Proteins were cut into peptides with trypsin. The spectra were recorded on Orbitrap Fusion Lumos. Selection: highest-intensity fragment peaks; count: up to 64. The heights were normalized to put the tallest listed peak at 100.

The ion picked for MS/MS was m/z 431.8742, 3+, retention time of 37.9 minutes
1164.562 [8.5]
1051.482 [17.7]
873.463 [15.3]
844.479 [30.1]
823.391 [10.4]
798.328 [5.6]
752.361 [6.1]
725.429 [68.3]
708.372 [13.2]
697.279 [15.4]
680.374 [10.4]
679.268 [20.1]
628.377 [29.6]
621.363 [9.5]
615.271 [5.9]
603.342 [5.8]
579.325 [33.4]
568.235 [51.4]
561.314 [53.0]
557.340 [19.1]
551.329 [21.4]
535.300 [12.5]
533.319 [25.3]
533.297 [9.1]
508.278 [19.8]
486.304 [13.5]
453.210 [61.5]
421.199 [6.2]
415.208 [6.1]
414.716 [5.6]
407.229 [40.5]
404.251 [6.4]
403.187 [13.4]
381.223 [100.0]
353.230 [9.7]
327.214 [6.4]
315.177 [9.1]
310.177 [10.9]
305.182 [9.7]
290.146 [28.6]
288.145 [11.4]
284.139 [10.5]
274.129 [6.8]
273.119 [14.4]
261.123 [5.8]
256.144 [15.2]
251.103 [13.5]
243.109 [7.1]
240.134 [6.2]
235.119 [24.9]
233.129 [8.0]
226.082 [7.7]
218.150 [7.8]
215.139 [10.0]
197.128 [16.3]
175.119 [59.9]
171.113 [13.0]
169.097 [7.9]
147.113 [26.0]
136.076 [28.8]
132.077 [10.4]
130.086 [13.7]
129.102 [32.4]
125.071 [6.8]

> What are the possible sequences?
ELRPTEDYDR (very strong)

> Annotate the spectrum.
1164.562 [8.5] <y9>
1051.482 [17.7] <y8>
873.463 [15.3] <unassigned>
844.479 [30.1] <unassigned>
823.391 [10.4] <b7-H2O>
798.328 [5.6] <y6>
752.361 [6.1] <unassigned>
725.429 [68.3] <unassigned>
708.372 [13.2] <b6-H2O>
697.279 [15.4] <y5>
680.374 [10.4] <unassigned>
679.268 [20.1] <y5-H2O>
628.377 [29.6] <unassigned>
621.363 [9.5] <unassigned>
615.271 [5.9] <unassigned>
603.342 [5.8] <unassigned>
579.325 [33.4] <b5-H2O>
568.235 [51.4] <y4>
561.314 [53.0] <unassigned>
557.340 [19.1] <unassigned>
551.329 [21.4] <unassigned>
535.300 [12.5] <unassigned>
533.319 [25.3] <unassigned>
533.297 [9.1] <unassigned>
508.278 [19.8] <unassigned>
486.304 [13.5] <unassigned>
453.210 [61.5] <y3>
421.199 [6.2] <unassigned>
415.208 [6.1] <unassigned>
414.716 [5.6] <unassigned>
407.229 [40.5] <unassigned>
404.251 [6.4] <unassigned>
403.187 [13.4] <unassigned>
381.223 [100.0] <b3-H2O>
353.230 [9.7] <unassigned>
327.214 [6.4] <unassigned>
315.177 [9.1] <unassigned>
310.177 [10.9] <unassigned>
305.182 [9.7] <unassigned>
290.146 [28.6] <y2>
288.145 [11.4] <unassigned>
284.139 [10.5] <unassigned>
274.129 [6.8] <unassigned>
273.119 [14.4] <y2-NH3>
261.123 [5.8] <unassigned>
256.144 [15.2] <unassigned>
251.103 [13.5] <unassigned>
243.109 [7.1] <unassigned>
240.134 [6.2] <b4-NH3^2+>
235.119 [24.9] <unassigned>
233.129 [8.0] <unassigned>
226.082 [7.7] <unassigned>
218.150 [7.8] <unassigned>
215.139 [10.0] <a2>
197.128 [16.3] <unassigned>
175.119 [59.9] <y1>
171.113 [13.0] <unassigned>
169.097 [7.9] <unassigned>
147.113 [26.0] <unassigned>
136.076 [28.8] <imm Y>
132.077 [10.4] <unassigned>
130.086 [13.7] <unassigned>
129.102 [32.4] <unassigned>
125.071 [6.8] <unassigned>